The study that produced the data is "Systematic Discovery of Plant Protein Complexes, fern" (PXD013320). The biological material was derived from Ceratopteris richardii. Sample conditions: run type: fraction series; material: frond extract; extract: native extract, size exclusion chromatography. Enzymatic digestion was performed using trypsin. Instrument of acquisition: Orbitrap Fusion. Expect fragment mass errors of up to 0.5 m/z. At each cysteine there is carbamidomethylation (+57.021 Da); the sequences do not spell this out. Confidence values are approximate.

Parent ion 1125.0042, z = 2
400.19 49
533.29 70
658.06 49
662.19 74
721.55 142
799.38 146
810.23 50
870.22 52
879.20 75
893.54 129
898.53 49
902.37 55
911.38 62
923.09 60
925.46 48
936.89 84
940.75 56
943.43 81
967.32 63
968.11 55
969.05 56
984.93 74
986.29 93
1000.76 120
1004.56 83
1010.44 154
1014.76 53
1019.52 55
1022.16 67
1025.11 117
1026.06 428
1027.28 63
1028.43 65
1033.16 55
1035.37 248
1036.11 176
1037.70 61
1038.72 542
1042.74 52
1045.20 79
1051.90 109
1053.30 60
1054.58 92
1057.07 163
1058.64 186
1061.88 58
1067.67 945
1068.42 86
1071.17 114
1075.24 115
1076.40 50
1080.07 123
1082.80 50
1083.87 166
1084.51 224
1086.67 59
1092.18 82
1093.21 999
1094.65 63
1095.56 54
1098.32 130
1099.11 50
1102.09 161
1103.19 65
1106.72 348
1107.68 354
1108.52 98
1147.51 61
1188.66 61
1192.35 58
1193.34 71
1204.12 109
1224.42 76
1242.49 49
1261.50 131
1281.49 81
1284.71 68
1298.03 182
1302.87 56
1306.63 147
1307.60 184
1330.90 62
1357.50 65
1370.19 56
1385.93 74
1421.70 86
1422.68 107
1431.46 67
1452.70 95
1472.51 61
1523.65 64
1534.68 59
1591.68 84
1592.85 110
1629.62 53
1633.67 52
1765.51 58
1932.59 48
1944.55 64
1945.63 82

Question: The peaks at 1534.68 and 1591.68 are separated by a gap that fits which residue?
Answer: They sit 57.00 apart, and that matches glycine (G) (residue mass 57.02).

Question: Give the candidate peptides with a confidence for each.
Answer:
1) DPTDQTGIDNFM(ox)VHELDGTK | 99%

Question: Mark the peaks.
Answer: 1067.67 y19++; 1058.64 y19-H2O++; 1306.63 y11+; 799.38 y7+; 1051.90 b19++; 1422.68 a13+; 1421.70 y12+; 1591.68 y14+; 943.43 b9+; 662.19 y6+; 533.29 y5+; 1028.43 y9-NH3+; 1534.68 y13+; 810.23 b8-H2O+; 658.06 b6+; 898.53 y8+; 925.46 b9-H2O+

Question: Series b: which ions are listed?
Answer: b6, b9 and b19.

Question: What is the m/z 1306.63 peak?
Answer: m/z 1306.63: y11+, the last 11 residues (NFMVHELDGTK), charge 1+.

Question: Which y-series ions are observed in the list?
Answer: y5, y6, y7, y8, y11, y12, y13, y14 and y19.

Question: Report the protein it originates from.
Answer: phosphopyruvate hydratase (KP509_31G055000, A0A8T2QYW8), residues 82 to 101.